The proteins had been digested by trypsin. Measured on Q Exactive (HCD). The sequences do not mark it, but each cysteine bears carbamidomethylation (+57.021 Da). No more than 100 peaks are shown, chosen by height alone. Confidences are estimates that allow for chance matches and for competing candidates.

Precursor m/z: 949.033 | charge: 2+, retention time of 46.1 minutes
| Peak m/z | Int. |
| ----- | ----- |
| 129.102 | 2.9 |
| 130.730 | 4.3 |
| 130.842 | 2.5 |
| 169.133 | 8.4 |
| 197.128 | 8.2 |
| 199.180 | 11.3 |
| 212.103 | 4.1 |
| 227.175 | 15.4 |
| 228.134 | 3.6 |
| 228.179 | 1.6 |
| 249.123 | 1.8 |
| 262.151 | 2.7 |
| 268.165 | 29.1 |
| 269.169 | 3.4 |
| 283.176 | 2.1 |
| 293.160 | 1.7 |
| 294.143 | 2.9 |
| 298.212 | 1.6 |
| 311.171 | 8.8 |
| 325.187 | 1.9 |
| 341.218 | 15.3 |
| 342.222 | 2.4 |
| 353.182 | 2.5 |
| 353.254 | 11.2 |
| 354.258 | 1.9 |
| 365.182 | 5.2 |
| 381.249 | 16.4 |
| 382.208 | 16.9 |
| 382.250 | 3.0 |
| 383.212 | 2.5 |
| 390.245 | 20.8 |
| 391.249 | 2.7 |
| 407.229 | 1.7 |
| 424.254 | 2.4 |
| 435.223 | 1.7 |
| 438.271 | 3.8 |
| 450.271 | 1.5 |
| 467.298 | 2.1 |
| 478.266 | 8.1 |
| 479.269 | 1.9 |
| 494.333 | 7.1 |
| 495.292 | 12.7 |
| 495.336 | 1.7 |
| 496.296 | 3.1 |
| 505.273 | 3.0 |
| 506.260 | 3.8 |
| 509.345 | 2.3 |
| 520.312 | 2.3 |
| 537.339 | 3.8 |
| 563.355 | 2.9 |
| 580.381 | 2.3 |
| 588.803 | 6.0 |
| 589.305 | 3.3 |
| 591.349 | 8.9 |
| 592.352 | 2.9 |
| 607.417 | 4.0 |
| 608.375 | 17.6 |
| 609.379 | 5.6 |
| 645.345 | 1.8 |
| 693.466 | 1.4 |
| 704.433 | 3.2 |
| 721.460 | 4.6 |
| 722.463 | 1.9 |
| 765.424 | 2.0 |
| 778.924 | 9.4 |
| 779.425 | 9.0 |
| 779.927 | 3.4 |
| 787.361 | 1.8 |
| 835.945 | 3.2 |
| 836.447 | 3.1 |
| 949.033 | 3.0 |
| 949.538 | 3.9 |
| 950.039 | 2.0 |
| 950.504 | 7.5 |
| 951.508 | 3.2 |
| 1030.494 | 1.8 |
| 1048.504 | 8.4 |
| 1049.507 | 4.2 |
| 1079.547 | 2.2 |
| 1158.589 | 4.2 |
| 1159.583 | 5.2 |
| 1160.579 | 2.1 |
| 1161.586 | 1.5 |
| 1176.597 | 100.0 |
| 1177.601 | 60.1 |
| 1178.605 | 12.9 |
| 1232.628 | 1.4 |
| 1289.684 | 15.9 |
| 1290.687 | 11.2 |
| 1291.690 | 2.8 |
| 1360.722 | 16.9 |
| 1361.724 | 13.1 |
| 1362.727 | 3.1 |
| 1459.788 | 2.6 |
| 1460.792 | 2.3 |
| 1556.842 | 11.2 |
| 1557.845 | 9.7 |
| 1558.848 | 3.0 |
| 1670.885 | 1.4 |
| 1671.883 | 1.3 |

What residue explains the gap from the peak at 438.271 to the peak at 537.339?
The gap amounts to 99.068; the matching residue is valine (V) at residue mass 99.068.

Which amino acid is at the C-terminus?
The residue is lysine (K).

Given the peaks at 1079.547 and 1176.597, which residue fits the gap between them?
It works out to 97.050, which fits proline (P) (residue mass 97.053).

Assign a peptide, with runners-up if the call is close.
ILNPVAIPEGQFIDSRK [0.99]

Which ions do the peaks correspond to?
1176.597 = y10 | 1177.601 = y10 isotope | 268.165 = int. PVA | 390.245 = y3 | 608.375 = b6 | 382.208 = int. NPVA | 1360.722 = y12 | 381.249 = int. PVAI | 1289.684 = y11 | 227.175 = b2 | 341.218 = b3 | 1361.724 = y12 isotope | 1178.605 = y10 2nd isotope | 199.180 = a2 | 1290.687 = y11 isotope | 1556.842 = y14 | 1557.845 = y14 isotope | 778.924 = y14++ | 779.425 = y14++ isotope | 591.349 = b6-NH3 | 311.171 = int. NPV | 169.133 = int. PV-CO | 197.128 = int. PV | 588.803 = y10++ | 609.379 = b6 isotope | 1159.583 = y10-NH3 | 721.460 = b7 | 1158.589 = y10-H2O | 212.103 = int. NP | 949.538 = parent++ isotope | 438.271 = b4 | 537.339 = b5 | 228.134 = int. LN | 779.927 = y14++ 2nd isotope | 269.169 = int. PVA isotope | 589.305 = y10++ isotope | 704.433 = b7-NH3 | 835.945 = y15++ | 836.447 = y15++ isotope | 1362.727 = y12 2nd isotope | 949.033 = parent++ | 505.273 = y4 | 382.250 = int. PVAI isotope | 1558.848 = y14 2nd isotope | 129.102 = y1-H2O | 592.352 = b6-NH3 isotope | 1291.690 = y11 2nd isotope | 391.249 = y3 isotope | 1459.788 = y13 | 383.212 = int. NPVA isotope | 342.222 = b3 isotope | 424.254 = int. LNPV | 1460.792 = y13 isotope | 580.381 = a6 | 509.345 = a5 | 520.312 = b5-NH3 | 1079.547 = y9 | 1160.579 = y10-NH3 isotope | 765.424 = y6 | 950.039 = parent++ 2nd isotope | 325.187 = int. LNP | 722.463 = b7 isotope | 645.345 = y11++ | 228.179 = b2 isotope | 1161.586 = y10-NH3 2nd isotope | 1670.885 = y15 | 693.466 = a7 | 1671.883 = y15 isotope